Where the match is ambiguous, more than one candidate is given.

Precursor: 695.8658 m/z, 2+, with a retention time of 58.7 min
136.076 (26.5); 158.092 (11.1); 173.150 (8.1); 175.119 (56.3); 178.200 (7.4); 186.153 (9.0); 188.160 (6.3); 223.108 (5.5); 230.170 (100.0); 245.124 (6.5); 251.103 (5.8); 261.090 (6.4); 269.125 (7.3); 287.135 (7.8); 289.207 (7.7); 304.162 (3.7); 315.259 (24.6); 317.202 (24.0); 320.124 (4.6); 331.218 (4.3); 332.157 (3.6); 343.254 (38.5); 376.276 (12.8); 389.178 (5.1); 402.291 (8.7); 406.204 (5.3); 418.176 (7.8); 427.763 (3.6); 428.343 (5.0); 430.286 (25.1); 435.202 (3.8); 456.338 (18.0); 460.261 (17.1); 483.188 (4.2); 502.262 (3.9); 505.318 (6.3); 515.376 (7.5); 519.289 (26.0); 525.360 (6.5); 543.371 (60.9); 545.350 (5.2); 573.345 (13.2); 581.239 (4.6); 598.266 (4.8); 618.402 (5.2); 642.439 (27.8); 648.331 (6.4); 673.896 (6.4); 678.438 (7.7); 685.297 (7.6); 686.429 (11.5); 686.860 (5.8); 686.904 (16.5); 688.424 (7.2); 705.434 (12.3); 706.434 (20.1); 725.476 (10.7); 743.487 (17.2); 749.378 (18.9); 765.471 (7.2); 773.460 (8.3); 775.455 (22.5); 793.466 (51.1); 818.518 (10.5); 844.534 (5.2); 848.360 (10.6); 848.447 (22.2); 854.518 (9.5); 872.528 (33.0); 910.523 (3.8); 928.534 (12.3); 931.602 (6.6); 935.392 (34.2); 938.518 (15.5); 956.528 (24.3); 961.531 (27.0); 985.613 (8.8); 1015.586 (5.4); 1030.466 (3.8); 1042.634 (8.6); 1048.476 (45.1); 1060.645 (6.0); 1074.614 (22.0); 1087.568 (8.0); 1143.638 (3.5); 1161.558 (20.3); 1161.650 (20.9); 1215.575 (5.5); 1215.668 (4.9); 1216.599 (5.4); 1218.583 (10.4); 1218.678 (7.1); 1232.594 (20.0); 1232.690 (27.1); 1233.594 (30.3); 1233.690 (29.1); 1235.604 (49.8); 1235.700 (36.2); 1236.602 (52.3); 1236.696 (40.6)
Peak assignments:
175.119  y1 +R
304.162  y2 +E
435.202  y3 +M
598.266  y4 +Y
685.297  y5 +S
848.360  y6 +Y
935.392  y7 +S
1048.476  y8 +I
343.254  b1 +(+229.16)-L
456.338  b2 +I
543.371  b3 +S
706.434  b4 +Y
793.466  b5 +S
956.528  b6 +Y
1087.568  b7 +M
158.092  y1-NH3
287.135  y2-NH3
418.176  y3-NH3
581.239  y4-NH3
1030.466  y8-H2O
525.360  b3-H2O
688.424  b4-H2O
775.455  b5-H2O
938.518  b6-H2O
315.259  a1
428.343  a2
515.376  a3
678.438  a4
765.471  a5
928.534  a6
686.860  parent-H2O^2+
136.076  Imm-Y
230.170  tag ion
Candidates: {"(+229.16)-LISYSYMER": 0.99}
Mods: a TMT 6/10/11-plex tag on the N-terminus | Monoisotopic mass: 1389.7165 Da | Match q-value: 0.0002 | Source protein: Epoxide hydrolase 1 (Ephx1, Q9D379) | Residues: 420-428
Probably mixed in: (+229.16)-SLLVTELGSSR, charge 2, m/z 695.91; its peaks: y4 406.204, b2 430.286, y5 519.289, b4 642.439, y6 648.331, b5 743.487, y7 749.378, y8 848.447, b6 872.528, y9 961.531, b7 985.613, b8 1042.634, y10 1074.614

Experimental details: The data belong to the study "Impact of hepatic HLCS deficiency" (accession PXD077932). In terms of species, the sample is from Mus musculus. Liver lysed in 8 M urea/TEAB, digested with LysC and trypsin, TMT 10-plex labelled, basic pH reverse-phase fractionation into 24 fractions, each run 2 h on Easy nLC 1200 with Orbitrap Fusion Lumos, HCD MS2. Sample details: run type: fraction series; material: liver; genotype: Hlcs floxed; time: 24 h fasted; tmt mix: eGFP-injected control and iCre-injected Hlcs liver knockout; fraction: 7. Digestion enzyme: trypsin. Fragmentation by HCD; spectra measured on Orbitrap Fusion Lumos.